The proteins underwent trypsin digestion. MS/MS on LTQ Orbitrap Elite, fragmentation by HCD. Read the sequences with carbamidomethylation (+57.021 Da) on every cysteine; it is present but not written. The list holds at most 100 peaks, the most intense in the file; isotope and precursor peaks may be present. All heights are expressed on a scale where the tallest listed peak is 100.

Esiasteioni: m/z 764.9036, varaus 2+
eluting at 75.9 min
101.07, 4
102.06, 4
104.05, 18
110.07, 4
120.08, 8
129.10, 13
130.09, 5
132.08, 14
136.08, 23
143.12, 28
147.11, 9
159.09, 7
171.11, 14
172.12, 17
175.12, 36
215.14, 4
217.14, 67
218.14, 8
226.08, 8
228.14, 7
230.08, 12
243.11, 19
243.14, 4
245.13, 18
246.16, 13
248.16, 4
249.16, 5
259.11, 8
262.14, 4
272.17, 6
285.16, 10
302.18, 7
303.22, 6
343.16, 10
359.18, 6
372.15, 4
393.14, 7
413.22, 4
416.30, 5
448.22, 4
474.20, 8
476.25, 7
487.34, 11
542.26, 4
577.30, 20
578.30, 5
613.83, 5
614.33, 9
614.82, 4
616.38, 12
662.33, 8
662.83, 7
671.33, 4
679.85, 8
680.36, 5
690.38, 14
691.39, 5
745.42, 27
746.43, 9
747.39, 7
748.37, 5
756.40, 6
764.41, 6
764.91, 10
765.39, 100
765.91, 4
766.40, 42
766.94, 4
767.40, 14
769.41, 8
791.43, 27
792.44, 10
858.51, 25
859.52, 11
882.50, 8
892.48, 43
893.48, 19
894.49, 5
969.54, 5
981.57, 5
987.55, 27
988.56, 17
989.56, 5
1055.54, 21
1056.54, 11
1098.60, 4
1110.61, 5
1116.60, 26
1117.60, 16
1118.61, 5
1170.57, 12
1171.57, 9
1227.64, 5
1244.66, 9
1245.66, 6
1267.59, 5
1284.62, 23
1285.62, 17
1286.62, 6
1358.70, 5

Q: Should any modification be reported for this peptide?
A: The answer is no.

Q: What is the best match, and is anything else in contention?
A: GLNQEEIEEALKR - firm

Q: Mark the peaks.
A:
mz,ion
175.12,y1
303.22,y2
416.30,y3
487.34,y4
616.38,y5
745.42,y6
858.51,y7
987.55,y8
1116.60,y9
1244.66,y10
1358.70,y11
679.85,y11++
171.11,b2
285.16,b3
413.22,b4
542.26,b5
969.54,y8-H2O
613.83,y10-H2O++
671.33,y11-NH3++
143.12,a2
756.40,p-NH3++
764.91,p++
101.07,immonium Q
102.06,immonium E
680.36,y11++ isotope
746.43,y6 isotope
859.52,y7 isotope
988.56,y8 isotope
989.56,y8 2nd isotope
1117.60,y9 isotope
1118.61,y9 2nd isotope
1245.66,y10 isotope

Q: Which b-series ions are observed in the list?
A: b2, b3, b4 and b5.

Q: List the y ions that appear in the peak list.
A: y1, y2, y3, y4, y5, y6, y7, y8, y9, y10 and y11.

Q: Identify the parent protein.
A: Peroxisomal membrane protein PEX14 (PEX14, A0A1D8PSW1), residues 34 to 46.